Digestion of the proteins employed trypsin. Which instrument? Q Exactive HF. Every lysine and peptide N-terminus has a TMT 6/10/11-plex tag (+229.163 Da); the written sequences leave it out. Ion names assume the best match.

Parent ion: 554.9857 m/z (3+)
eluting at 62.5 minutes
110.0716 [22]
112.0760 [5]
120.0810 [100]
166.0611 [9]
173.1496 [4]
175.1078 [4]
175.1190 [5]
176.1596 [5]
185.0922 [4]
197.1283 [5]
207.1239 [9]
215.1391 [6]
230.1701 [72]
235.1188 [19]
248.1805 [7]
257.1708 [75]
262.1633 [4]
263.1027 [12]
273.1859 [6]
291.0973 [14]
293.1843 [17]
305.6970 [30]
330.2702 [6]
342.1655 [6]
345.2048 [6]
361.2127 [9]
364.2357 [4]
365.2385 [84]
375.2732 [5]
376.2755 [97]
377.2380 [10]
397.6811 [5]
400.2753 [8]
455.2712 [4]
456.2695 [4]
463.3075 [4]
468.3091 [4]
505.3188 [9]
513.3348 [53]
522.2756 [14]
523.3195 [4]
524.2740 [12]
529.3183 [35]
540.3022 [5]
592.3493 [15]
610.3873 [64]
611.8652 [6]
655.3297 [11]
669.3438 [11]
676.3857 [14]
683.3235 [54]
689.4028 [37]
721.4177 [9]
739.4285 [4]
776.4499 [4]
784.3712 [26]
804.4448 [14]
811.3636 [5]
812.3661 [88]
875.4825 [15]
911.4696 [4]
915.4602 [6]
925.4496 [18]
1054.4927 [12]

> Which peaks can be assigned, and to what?
376.2755 is y1 +K, 505.3188 is y2 +E, 592.3493 is y3 +S, 689.4028 is y4 +P, 345.2048 is y4^2, 400.2753 is b2 +GI, 529.3183 is b3 +E, 676.3857 is b4 +F, 804.4448 is b5 +Q, 875.4825 is b6 +A, 776.4499 is a5, 120.0810 is F immonium, 230.1701 is whole tag

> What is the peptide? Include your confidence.
GIEFQAVPSEK 0.99

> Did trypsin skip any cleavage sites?
None were missed.

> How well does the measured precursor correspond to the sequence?
The error is -2.5 ppm, given a calculated m/z of 554.9871.

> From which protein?
Myosin light chain kinase 2, skeletal/cardiac muscle (MYLK2, A0A3Q2HGJ6), residues 533 to 543.